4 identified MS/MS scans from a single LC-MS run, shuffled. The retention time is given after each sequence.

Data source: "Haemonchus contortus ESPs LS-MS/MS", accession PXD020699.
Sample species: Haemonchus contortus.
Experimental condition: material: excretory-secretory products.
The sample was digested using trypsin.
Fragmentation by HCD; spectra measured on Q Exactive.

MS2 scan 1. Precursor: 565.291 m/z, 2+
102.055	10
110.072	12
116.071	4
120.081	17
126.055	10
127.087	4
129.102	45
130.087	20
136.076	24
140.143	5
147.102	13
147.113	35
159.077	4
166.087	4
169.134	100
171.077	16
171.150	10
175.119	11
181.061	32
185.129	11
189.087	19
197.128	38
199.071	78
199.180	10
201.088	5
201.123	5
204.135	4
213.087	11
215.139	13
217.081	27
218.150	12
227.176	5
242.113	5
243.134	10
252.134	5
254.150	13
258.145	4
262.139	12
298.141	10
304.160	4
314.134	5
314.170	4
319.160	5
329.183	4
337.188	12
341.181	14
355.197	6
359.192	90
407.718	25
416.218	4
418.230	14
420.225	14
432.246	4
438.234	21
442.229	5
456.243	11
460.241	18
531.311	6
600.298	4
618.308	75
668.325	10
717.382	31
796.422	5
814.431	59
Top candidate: ESVPVGTTPDK
Match probability: 99%
Labelled peaks:
a1 102.055
y1-H2O 129.102
y1-NH3 130.087
y1 147.113
internal GT 159.077
internal VP-CO 169.134
a2 189.087
internal VP 197.128
b2-H2O 199.071
internal PD 213.087
b2 217.081
internal PVG 254.150
internal VGT 258.145
y2 262.139
b3-H2O 298.141
internal TPD 314.134
y3-H2O 341.181
internal PVGT 355.197
y3 359.192
y8^2 407.718
y4-H2O 442.229
internal PVGTT 456.243
y4 460.241
y6-H2O 600.298
y6 618.308
y7 717.382
y8-H2O 796.422
y8 814.431
Recorded at 21.8 min

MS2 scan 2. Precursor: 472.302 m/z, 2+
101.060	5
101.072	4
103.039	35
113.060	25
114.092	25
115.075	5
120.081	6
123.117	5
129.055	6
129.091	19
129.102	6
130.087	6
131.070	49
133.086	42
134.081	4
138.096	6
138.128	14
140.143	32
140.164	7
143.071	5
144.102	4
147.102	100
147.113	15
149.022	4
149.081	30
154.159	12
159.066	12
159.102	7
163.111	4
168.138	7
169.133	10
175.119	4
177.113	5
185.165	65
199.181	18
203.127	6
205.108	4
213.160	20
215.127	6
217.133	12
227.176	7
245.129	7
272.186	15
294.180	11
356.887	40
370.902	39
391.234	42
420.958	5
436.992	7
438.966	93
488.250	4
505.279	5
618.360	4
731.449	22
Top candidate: LVLLNPFK
Match probability: 99%
Labelled peaks:
immonium F 120.081
y1-H2O 129.102
y1-NH3 130.087
y1 147.113
a2 185.165
b2 213.160
y2 294.180
y3 391.234
y4-NH3 488.250
y4 505.279
y5 618.360
y6 731.449
Recorded at 38.9 min

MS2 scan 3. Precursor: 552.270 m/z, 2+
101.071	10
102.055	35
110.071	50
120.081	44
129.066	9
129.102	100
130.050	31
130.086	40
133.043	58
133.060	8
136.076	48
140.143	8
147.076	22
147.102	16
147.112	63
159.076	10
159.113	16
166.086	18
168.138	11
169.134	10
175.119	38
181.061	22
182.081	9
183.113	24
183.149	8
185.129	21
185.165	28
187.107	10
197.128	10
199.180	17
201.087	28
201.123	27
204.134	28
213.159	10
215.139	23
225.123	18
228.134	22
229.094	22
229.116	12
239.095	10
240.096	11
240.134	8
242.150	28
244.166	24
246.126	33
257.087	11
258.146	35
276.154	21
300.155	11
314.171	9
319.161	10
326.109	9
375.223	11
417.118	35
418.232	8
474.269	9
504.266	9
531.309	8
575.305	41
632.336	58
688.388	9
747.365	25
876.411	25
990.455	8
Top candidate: INEDGTGLER
Match probability: 99%
Labelled peaks:
immonium E 102.055
y1 175.119
b2 228.134
y4 474.269
y6 632.336
y7 747.365
y8 876.411
y9 990.455
Recorded at 22.1 min

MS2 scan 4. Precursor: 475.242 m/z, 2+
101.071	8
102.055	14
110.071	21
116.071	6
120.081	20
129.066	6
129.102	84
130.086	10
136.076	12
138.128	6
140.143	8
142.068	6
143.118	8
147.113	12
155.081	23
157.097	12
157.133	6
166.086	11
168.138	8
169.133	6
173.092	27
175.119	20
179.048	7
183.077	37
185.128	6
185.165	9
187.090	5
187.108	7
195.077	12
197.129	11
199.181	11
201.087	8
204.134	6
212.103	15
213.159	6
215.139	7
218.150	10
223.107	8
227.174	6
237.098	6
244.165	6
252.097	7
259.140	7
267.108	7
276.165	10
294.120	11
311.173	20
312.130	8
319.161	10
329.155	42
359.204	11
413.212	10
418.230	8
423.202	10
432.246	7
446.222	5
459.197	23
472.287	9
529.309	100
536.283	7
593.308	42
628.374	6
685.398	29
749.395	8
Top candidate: EAGVGLM(ox)TR
Match probability: 99%
Labelled peaks:
a1 102.055
a2 173.092
y1 175.119
b2-H2O 183.077
b2 201.087
y2-NH3 259.140
y2 276.165
y3-CH4SO 359.204
y3 423.202
y4-CH4SO 472.287
y5-CH4SO 529.309
y4 536.283
y5 593.308
y6-CH4SO 628.374
y7-CH4SO 685.398
y7 749.395
Recorded at 22.0 min